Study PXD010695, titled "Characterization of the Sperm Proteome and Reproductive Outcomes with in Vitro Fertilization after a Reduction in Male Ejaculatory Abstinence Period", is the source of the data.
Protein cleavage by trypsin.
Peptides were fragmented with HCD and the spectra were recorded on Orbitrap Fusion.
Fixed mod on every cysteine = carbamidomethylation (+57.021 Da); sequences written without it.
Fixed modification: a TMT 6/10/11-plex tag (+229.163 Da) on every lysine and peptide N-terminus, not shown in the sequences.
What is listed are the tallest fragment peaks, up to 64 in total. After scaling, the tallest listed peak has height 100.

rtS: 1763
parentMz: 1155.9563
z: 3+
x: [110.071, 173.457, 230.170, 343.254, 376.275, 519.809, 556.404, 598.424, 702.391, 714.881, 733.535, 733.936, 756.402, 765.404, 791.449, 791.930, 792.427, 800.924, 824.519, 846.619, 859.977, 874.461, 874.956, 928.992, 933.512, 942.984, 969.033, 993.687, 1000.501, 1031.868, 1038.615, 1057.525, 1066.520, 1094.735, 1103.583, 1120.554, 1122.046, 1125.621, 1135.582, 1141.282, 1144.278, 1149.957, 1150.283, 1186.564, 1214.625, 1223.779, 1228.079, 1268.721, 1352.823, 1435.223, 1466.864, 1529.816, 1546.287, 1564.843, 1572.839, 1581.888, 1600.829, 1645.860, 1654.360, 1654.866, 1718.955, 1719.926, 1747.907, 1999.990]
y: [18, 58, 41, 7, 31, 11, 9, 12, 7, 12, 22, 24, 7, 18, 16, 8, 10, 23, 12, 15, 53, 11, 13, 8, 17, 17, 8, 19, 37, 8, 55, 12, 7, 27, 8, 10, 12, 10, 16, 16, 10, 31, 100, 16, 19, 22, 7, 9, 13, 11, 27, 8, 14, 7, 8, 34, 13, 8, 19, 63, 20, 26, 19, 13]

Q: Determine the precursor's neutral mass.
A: Take the m/z, subtract 1.00728, multiply what remains by 3, and you get 3464.847 Da.

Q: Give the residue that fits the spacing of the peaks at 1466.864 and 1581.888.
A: The match is aspartate (D): gap 115.024, residue mass 115.027.

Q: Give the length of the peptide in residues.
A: The peptide is 23 residues long.

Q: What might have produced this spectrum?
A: LVRPEVDVMCTAFHDNEETFLKK [confident, 99%]

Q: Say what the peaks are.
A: 110.07 is imm(H), 230.17 is cleaved tag, 343.25 is b(1), 376.28 is y(1), 519.81 is b(7)++, 598.42 is b(3), 714.88 is b(10)++, 733.54 is y(2), 733.94 is y(8)++, 756.40 is b(11)-H2O++, 765.40 is b(11)++, 791.45 is y(9)++, 800.92 is b(12)++, 824.52 is b(5), 846.62 is y(3), 859.98 is y(10)++, 874.46 is b(13)++, 874.96 is b(13)++ iso1, 933.51 is y(11)++, 942.98 is b(14)++, 969.03 is y(12)++, 993.69 is y(4), 1000.50 is b(15)++, 1038.62 is b(7), 1057.53 is b(16)++, 1094.74 is y(5), 1122.05 is b(17)++, 1149.96 is precursor-H2O+++, 1150.28 is precursor-NH3+++, 1186.56 is b(18)++, 1214.63 is y(16)++, 1223.78 is y(6), 1228.08 is b(19)-H2O++, 1268.72 is b(9), 1352.82 is y(7), 1466.86 is y(8), 1529.82 is b(11), 1572.84 is a(12), 1581.89 is y(9), 1600.83 is b(12), 1718.96 is y(10), 1747.91 is b(13), 1999.99 is b(15)

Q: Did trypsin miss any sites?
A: Missed cleavages: 1; C-terminal to K22.